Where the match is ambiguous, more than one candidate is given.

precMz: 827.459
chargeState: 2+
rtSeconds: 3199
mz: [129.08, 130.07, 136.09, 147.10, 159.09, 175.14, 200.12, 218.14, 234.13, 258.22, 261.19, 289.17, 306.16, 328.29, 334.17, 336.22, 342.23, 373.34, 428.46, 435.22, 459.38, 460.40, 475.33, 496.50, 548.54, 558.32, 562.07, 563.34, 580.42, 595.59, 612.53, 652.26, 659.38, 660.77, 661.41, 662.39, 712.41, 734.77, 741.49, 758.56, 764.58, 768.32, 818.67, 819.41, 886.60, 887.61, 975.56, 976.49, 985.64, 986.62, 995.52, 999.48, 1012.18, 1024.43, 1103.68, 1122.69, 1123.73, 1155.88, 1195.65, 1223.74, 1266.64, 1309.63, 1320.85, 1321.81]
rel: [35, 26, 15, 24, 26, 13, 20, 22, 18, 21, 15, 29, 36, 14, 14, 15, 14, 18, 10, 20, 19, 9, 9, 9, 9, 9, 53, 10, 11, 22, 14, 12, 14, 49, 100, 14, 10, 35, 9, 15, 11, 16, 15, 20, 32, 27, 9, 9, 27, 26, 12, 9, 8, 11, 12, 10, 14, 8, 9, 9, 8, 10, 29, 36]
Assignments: y1 +K 147.10, y2 +A 218.14, y4 +LQ 459.38, y5 +V 558.32, y6 +T 659.38, y7 +V 758.56, y8 +Q 886.60, y9 +V 985.64, y10 +H 1122.69, y10++ 562.07, y11 +T 1223.74, y11++ 612.53, y12 +P 1320.85, y12++ 660.77, y13++ +F 734.77, b2 +WF 334.17, b6 768.32, b8 +QV 995.52, b10 +TV 1195.65, y1-H2O 129.08, y2-H2O 200.12, y3-H2O 328.29, y7-NH3 741.49, a2 306.16, precursor-H2O++ 818.67
Call: WFPTHVQVTVLQAK
Confidence in the match: 99%
Not ruled out: none found
Molecular formula: C79H120N20O19
Cleavages seen: 12 of 13
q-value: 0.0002
Protein: Rab11 family-interacting protein 2 (Rab11fip2, G3XA57)
Observed mass: 1652.903 Da
Stretches of unproven order: L11-Q12

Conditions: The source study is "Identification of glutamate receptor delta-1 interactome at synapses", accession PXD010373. The sample was obtained from Mus musculus. The sample was digested using trypsin. These are HCD spectra acquired on Orbitrap Fusion Lumos. Low-resolution MS/MS; allow 0.5 m/z on fragment masses.